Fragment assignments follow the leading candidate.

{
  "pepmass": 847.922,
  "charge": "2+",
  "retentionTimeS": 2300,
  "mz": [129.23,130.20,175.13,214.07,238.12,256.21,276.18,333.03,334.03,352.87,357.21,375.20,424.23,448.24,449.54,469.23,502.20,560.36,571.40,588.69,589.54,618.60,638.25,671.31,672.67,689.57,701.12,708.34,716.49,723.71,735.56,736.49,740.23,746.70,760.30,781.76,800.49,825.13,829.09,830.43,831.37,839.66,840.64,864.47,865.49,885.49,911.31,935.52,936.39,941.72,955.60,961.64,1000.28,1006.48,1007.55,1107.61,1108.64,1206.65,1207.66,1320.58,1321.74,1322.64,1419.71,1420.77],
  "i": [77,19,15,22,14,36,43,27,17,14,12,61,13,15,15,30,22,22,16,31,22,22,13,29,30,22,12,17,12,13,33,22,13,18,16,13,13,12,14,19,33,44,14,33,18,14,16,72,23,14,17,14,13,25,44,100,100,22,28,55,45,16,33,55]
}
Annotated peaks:
| m/z | ion |
|---|---|
| 175.13 | y1+ |
| 276.18 | b2+ |
| 333.03 | y3+ |
| 357.21 | b3-H2O+ |
| 375.20 | b3+ |
| 448.24 | y4+ |
| 560.36 | a5+ |
| 571.40 | b5-NH3+ |
| 671.31 | b6-H2O+ |
| 689.57 | b6+ |
| 735.56 | y7+ |
| 760.30 | b7+ |
| 831.37 | b8+ |
| 864.47 | y8+ |
| 865.49 | y8+ M+1 |
| 935.52 | y9+ |
| 936.39 | y9+ M+1 |
| 1006.48 | y10+ |
| 1107.61 | y11+ |
| 1206.65 | y12+ |
| 1320.58 | y13+ |
| 1321.74 | y13+ M+1 |
| 1419.71 | y14+ |
Peptide call: FKVNVTAAETADDASR
Confidence in the match: firm, 99%
Modified residues: none
Monoisotopic mass: 1693.8271 Da
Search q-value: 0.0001
Measured neutral mass: 1693.829 Da
Stretches of unproven order: F1-K2, T10-D12, A14-S15

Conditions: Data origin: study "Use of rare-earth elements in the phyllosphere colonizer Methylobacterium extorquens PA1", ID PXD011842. Sampled organism(s): Methylorubrum extorquens PA1. Conditions of this sample: strain: PA1; material: bacterial cells. Proteolysis was carried out with trypsin. Instrument = Orbitrap Fusion; fragmentation = HCD. Expect fragment mass errors of up to 0.5 m/z.